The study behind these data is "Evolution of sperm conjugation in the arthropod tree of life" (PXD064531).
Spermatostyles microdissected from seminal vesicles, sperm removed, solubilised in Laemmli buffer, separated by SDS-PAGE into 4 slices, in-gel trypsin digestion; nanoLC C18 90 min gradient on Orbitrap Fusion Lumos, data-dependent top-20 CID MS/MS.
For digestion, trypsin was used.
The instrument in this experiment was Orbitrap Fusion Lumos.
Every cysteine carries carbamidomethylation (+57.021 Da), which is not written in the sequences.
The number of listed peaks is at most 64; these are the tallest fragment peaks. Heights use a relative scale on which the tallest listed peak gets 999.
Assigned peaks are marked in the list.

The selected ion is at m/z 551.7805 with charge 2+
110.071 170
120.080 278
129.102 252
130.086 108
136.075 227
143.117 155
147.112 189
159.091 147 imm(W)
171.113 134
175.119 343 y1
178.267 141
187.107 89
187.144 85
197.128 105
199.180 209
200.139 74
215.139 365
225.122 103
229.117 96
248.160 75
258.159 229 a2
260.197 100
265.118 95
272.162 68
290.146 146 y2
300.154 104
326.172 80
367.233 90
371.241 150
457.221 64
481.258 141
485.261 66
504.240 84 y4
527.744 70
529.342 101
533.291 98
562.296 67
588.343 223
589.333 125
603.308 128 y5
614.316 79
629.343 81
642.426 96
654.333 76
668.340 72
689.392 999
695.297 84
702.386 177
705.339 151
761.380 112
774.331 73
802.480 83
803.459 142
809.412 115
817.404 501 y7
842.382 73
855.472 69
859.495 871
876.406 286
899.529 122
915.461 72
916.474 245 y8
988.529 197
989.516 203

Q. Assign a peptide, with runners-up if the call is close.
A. WVDVVVDDR
Match probability: 0.99

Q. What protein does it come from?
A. Calpain-A (g.41551, A0A1B6FAL9, Cuerna arida), residues 220 to 228; it is shared, with other genes numbering 1.